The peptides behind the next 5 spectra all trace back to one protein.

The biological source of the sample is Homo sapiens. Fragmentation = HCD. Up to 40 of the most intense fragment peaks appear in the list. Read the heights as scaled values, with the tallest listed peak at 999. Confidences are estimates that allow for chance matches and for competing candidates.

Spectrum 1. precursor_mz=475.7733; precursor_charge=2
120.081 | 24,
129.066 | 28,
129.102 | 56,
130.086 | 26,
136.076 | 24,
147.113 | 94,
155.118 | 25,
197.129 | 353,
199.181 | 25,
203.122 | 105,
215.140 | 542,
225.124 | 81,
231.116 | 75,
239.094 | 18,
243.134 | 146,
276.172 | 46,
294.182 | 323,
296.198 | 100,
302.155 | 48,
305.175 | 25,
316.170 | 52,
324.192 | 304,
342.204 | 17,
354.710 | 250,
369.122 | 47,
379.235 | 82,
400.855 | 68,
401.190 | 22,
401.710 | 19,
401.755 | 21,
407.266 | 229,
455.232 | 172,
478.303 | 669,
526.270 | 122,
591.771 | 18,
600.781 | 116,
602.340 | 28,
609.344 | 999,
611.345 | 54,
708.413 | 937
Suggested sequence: EIVMAIFK (0.99)
Interpreted peaks:
120.081 | 24 immonium F,
129.066 | 28 none,
129.102 | 56 y1-H2O,
130.086 | 26 y1-NH3,
136.076 | 24 none,
147.113 | 94 y1,
155.118 | 25 none,
197.129 | 353 none,
199.181 | 25 none,
203.122 | 105 int(VM-CO),
215.140 | 542 a2,
225.124 | 81 b2-H2O,
231.116 | 75 int(VM),
239.094 | 18 none,
243.134 | 146 b2,
276.172 | 46 y2-H2O,
294.182 | 323 y2,
296.198 | 100 none,
302.155 | 48 int(VMA),
305.175 | 25 y5 2+,
316.170 | 52 int(MAI),
324.192 | 304 b3-H2O,
342.204 | 17 b3,
354.710 | 250 y6 2+,
369.122 | 47 none,
379.235 | 82 none,
400.855 | 68 none,
401.190 | 22 none,
401.710 | 19 none,
401.755 | 21 none,
407.266 | 229 y3,
455.232 | 172 b4-H2O,
478.303 | 669 y4,
526.270 | 122 b5-H2O,
591.771 | 18 none,
600.781 | 116 none,
602.340 | 28 none,
609.344 | 999 y5,
611.345 | 54 none,
708.413 | 937 y6

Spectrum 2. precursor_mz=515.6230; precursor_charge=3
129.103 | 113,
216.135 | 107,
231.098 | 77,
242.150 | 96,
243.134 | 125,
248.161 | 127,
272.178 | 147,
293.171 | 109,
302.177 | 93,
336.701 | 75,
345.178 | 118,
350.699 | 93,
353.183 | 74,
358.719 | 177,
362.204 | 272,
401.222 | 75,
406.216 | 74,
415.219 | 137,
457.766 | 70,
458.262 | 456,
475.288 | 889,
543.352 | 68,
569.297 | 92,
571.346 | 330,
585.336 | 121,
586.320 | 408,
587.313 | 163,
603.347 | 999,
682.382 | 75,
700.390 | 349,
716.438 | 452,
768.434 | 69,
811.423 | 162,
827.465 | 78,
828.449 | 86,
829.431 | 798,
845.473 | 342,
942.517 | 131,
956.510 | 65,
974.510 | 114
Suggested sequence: SKEILEELQLNTK (0.99)
Interpreted peaks:
129.103 | 113 y1-H2O,
216.135 | 107 b2,
231.098 | 77 none,
242.150 | 96 int(LQ),
243.134 | 125 int(EI),
248.161 | 127 y2,
272.178 | 147 none,
293.171 | 109 y5-H2O 2+,
302.177 | 93 y5 2+,
336.701 | 75 none,
345.178 | 118 b3,
350.699 | 93 b6 2+,
353.183 | 74 none,
358.719 | 177 y6 2+,
362.204 | 272 y3,
401.222 | 75 none,
406.216 | 74 b7-H2O 2+,
415.219 | 137 b7 2+,
457.766 | 70 none,
458.262 | 456 b4,
475.288 | 889 y4,
543.352 | 68 a5,
569.297 | 92 none,
571.346 | 330 b5,
585.336 | 121 y5-H2O,
586.320 | 408 y5-NH3,
587.313 | 163 none,
603.347 | 999 y5,
682.382 | 75 b6-H2O,
700.390 | 349 b6,
716.438 | 452 y6,
768.434 | 69 none,
811.423 | 162 b7-H2O,
827.465 | 78 y7-H2O,
828.449 | 86 y7-NH3,
829.431 | 798 b7,
845.473 | 342 y7,
942.517 | 131 b8,
956.510 | 65 y8-H2O,
974.510 | 114 y8

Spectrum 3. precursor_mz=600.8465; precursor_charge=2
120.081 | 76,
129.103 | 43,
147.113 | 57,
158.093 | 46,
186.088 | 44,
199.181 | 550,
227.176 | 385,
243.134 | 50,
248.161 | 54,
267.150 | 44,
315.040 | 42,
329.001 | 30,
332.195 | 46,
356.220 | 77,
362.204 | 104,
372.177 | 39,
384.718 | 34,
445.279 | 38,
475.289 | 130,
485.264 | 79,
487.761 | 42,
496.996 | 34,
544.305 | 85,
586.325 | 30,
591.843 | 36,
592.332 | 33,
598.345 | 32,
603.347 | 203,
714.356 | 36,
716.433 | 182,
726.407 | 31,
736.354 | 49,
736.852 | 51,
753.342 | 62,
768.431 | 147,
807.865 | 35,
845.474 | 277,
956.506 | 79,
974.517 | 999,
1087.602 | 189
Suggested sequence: ILEELQLNTK (0.99)
Interpreted peaks:
120.081 | 76 none,
129.103 | 43 y1-H2O,
147.113 | 57 y1,
158.093 | 46 none,
186.088 | 44 none,
199.181 | 550 a2,
227.176 | 385 b2,
243.134 | 50 int(LE),
248.161 | 54 y2,
267.150 | 44 none,
315.040 | 42 none,
329.001 | 30 none,
332.195 | 46 none,
356.220 | 77 b3,
362.204 | 104 y3,
372.177 | 39 int(LEE),
384.718 | 34 none,
445.279 | 38 none,
475.289 | 130 y4,
485.264 | 79 b4,
487.761 | 42 y8 2+,
496.996 | 34 none,
544.305 | 85 y9 2+,
586.325 | 30 y5-NH3,
591.843 | 36 parent-H2O 2+,
592.332 | 33 parent-NH3 2+,
598.345 | 32 b5,
603.347 | 203 y5,
714.356 | 36 none,
716.433 | 182 y6,
726.407 | 31 b6,
736.354 | 49 none,
736.852 | 51 none,
753.342 | 62 none,
768.431 | 147 none,
807.865 | 35 none,
845.474 | 277 y7,
956.506 | 79 y8-H2O,
974.517 | 999 y8,
1087.602 | 189 y9

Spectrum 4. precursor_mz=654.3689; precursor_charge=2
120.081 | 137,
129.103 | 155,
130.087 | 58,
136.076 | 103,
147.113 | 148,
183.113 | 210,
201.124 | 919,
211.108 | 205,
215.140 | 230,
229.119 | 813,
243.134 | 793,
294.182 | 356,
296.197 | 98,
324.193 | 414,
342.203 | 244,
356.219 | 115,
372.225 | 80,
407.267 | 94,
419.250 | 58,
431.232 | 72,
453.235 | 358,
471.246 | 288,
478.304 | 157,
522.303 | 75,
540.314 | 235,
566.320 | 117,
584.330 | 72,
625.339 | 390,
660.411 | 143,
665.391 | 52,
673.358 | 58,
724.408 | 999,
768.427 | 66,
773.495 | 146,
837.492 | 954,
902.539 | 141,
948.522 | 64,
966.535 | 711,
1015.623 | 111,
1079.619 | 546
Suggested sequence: EVLEIVM(+15.99)AIFK (0.99)
Interpreted peaks:
120.081 | 137 immonium F,
129.103 | 155 y1-H2O,
130.087 | 58 y1-NH3,
136.076 | 103 none,
147.113 | 148 y1,
183.113 | 210 none,
201.124 | 919 a2,
211.108 | 205 b2-H2O,
215.140 | 230 int(LE-CO),
229.119 | 813 b2,
243.134 | 793 int(LE),
294.182 | 356 y2,
296.197 | 98 none,
324.193 | 414 b3-H2O,
342.203 | 244 b3,
356.219 | 115 int(LEI),
372.225 | 80 none,
407.267 | 94 y3,
419.250 | 58 y7 2+,
431.232 | 72 int(IVM(+15.99)A),
453.235 | 358 b4-H2O,
471.246 | 288 b4,
478.304 | 157 y4,
522.303 | 75 none,
540.314 | 235 y9 2+,
566.320 | 117 b5-H2O,
584.330 | 72 b5,
625.339 | 390 y5,
660.411 | 143 y6-CH4SO,
665.391 | 52 b6-H2O,
673.358 | 58 none,
724.408 | 999 y6,
768.427 | 66 none,
773.495 | 146 y7-CH4SO,
837.492 | 954 y7,
902.539 | 141 y8-CH4SO,
948.522 | 64 y8-H2O,
966.535 | 711 y8,
1015.623 | 111 y9-CH4SO,
1079.619 | 546 y9

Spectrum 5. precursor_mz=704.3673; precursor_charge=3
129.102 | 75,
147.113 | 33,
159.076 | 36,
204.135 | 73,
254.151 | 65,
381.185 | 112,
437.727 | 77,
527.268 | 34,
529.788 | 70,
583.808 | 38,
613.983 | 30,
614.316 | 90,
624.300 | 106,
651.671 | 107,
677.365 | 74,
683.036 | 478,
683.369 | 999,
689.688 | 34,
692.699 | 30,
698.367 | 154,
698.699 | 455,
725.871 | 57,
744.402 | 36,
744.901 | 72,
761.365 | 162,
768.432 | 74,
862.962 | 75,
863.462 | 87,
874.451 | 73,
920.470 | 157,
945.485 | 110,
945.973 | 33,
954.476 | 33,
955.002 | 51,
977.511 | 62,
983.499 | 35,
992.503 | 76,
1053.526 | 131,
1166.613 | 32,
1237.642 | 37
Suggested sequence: GTLDFKEYVIALHM(+15.99)TTAGK (0.99)
Interpreted peaks:
129.102 | 75 y1-H2O,
147.113 | 33 y1,
159.076 | 36 b2,
204.135 | 73 y2,
254.151 | 65 b3-H2O,
381.185 | 112 y7 2+,
437.727 | 77 y8 2+,
527.268 | 34 b9 2+,
529.788 | 70 y10 2+,
583.808 | 38 b10 2+,
613.983 | 30 y16 3+,
614.316 | 90 none,
624.300 | 106 y6,
651.671 | 107 none,
677.365 | 74 none,
683.036 | 478 parent-CH4SO 3+,
683.369 | 999 parent-CH4SO 3+ isotope,
689.688 | 34 none,
692.699 | 30 none,
698.367 | 154 parent-H2O 3+,
698.699 | 455 parent-NH3 3+,
725.871 | 57 none,
744.402 | 36 b13 2+,
744.901 | 72 none,
761.365 | 162 y7,
768.432 | 74 none,
862.962 | 75 y15 2+,
863.462 | 87 y15 2+ isotope,
874.451 | 73 y8,
920.470 | 157 y16 2+,
945.485 | 110 y9,
945.973 | 33 b17-NH3 2+,
954.476 | 33 b17 2+,
955.002 | 51 none,
977.511 | 62 none,
983.499 | 35 none,
992.503 | 76 none,
1053.526 | 131 b9,
1166.613 | 32 b10,
1237.642 | 37 b11

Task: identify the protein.
Recoverin (RCVRN, P35243).

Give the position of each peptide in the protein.
SKEILEELQLNTK (10-22), ILEELQLNTK (13-22), GTLDFKEYVIALHMTTAGK (79-97), EVLEIVMAIFK (121-131), EIVMAIFK (124-131).

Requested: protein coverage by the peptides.
Residue count: 43 covered of 200 total (22%).